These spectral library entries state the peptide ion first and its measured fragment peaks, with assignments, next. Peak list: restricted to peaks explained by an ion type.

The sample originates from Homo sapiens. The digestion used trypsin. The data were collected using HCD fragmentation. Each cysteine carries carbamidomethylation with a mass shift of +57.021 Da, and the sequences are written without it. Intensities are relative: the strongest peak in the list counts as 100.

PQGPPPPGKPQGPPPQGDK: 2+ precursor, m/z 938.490
127.087;19 internal GP-CO
155.081;37 internal GP
167.118;4 internal PP-CO
195.113;8 internal PP
198.124;10 a2
226.119;34 b2
244.130;4 y2-H2O
252.134;15 internal GPP
266.113;14 b3-NH3
283.140;43 b3
319.161;5 y3
349.187;5 internal GPPP
363.165;4 b4-NH3
380.193;29 b4
380.229;13 internal PPGK
460.220;10 b5-NH3
477.246;26 b5
477.283;16 internal PPPGK
544.273;20 y5
557.272;5 b6-NH3
574.336;11 internal PPPPGK
623.313;7 y6-H2O
641.326;32 y6
700.368;40 y14++
738.379;36 y7
748.896;59 y15++
779.411;4 b16++
788.915;5 y16-NH3++
795.400;35 y8
797.423;94 y16++
816.924;5 y17-H2O++
817.423;15 y17-NH3++
825.933;88 y17++
856.466;51 b9
865.435;19 b18++
881.451;19 y18-NH3++
889.958;8 y18++
890.461;10 y18++ isotope
929.485;21 p-H2O++
1020.510;100 y10
1081.577;12 b11
1138.601;18 b12
1205.632;17 y12
1235.656;10 b13
1302.681;50 y13
1332.704;5 b14
1382.708;8 y14-NH3
1399.733;81 y14
1496.786;88 y15
1593.835;11 y16
1650.864;27 y17
Match confidence: 99%